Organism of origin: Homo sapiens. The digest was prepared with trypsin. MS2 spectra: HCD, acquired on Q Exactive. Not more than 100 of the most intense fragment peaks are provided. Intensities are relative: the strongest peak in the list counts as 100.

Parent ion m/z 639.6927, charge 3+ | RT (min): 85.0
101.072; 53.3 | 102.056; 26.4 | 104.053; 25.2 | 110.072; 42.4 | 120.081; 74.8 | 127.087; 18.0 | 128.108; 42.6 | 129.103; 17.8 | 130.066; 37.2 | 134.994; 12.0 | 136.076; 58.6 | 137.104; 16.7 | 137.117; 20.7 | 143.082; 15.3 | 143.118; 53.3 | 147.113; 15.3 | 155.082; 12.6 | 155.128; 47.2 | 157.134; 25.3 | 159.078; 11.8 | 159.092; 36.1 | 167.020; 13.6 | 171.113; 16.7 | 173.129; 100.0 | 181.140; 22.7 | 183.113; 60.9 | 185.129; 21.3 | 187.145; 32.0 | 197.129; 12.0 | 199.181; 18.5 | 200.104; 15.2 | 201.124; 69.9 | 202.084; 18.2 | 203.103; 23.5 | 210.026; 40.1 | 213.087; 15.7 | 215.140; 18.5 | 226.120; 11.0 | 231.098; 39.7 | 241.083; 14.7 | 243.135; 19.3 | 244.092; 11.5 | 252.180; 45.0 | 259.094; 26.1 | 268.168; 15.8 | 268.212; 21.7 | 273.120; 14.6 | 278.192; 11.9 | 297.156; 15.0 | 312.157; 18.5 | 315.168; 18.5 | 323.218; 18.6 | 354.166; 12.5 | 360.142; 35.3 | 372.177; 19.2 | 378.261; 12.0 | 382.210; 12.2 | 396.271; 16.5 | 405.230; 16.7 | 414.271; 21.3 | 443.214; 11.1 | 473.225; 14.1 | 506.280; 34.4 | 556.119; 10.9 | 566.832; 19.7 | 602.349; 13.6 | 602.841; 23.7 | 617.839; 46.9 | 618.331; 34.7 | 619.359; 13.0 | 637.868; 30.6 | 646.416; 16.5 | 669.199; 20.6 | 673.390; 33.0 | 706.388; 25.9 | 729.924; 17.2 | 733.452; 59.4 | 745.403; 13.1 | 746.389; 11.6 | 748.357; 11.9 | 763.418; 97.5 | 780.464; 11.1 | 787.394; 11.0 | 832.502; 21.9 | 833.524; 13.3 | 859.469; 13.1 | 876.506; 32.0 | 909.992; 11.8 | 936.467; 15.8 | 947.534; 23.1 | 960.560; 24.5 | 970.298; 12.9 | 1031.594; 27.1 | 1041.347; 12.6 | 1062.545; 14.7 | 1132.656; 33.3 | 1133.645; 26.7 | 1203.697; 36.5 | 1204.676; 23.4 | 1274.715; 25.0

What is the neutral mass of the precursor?
By the relation M = (m/z − 1.00728) × 3, M is 1916.056 Da.

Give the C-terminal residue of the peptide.
Lysine, symbol K.

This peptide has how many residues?
18 residues.

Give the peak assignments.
[(101.072, "imm(Q)"), (102.056, "imm(E)"), (110.072, "imm(H)"), (137.117, "y1-H2O"), (155.128, "y1"), (173.129, "a2"), (183.113, "b2-H2O"), (201.124, "b2"), (268.212, "y2"), (297.156, "internal QVS-H2O"), (312.157, "b3-H2O"), (315.168, "internal QVS"), (354.166, "internal EEL-H2O"), (360.142, "internal TEE"), (372.177, "internal EEL"), (378.261, "y3-H2O"), (396.271, "y3"), (443.214, "internal EELA"), (473.225, "internal TEEL"), (566.832, "y10++"), (602.349, "y11++"), (637.868, "y12++"), (646.416, "y5"), (673.390, "y13++"), (729.924, "y14++"), (733.452, "y6"), (832.502, "y7"), (960.560, "y8"), (1031.594, "y9"), (1132.656, "y10"), (1203.697, "y11"), (1274.715, "y12")]

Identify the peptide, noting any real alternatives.
VTEELAAATAQVSHLQLK(+8.01)
Match confidence: 99%
Could also be: none found